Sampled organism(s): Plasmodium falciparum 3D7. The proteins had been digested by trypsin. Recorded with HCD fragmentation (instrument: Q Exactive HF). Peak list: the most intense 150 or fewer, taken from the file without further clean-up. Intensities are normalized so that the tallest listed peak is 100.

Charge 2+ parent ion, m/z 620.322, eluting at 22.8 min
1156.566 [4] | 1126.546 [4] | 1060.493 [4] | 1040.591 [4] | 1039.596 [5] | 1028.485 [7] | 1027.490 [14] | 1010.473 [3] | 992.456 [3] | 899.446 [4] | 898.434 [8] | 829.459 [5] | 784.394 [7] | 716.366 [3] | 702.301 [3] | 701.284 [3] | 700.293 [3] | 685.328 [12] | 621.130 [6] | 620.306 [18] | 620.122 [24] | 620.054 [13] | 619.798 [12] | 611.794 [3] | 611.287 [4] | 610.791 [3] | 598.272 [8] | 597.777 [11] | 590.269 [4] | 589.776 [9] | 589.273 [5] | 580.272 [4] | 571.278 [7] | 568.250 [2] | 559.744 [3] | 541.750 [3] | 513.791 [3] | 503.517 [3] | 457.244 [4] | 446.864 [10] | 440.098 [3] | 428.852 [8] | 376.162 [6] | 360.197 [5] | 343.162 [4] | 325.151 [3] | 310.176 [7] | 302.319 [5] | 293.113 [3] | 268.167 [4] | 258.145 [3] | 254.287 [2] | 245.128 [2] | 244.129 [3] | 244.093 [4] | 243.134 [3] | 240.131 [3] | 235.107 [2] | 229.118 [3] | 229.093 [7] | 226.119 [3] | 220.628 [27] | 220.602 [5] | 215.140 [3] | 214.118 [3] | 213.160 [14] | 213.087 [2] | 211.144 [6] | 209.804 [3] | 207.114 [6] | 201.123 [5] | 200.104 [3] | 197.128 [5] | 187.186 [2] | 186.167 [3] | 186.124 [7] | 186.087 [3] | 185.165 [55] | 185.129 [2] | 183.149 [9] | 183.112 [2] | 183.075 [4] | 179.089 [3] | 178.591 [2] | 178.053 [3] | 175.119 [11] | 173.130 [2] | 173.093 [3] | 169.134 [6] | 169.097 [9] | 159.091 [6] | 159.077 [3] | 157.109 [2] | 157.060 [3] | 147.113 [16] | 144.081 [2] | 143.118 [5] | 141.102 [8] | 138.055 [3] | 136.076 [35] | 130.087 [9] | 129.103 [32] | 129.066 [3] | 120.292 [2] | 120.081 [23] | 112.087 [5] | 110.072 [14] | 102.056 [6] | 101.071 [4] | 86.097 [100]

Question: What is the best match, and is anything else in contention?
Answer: IVENVNNFYK (confidence 0.99)

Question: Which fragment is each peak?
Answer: 86.097 (imm L/I), 102.056 (imm E), 120.081 (imm F), 129.103 (y1-H2O), 130.087 (y1-NH3), 136.076 (imm Y), 147.113 (y1), 185.165 (a2), 186.124 (internal-NV-CO), 186.167 (a2 isotope), 201.123 (internal-VE-CO), 213.160 (b2), 214.118 (internal-NV), 229.093 (internal-NN), 229.118 (internal-VE), 244.093 (internal-EN), 310.176 (y2), 343.162 (y5²⁺), 376.162 (internal-NNF), 457.244 (y3), 571.278 (y4), 685.328 (y5), 784.394 (y6), 898.434 (y7), 1010.473 (y8-NH3), 1027.490 (y8), 1028.485 (y8 isotope), 1126.546 (y9)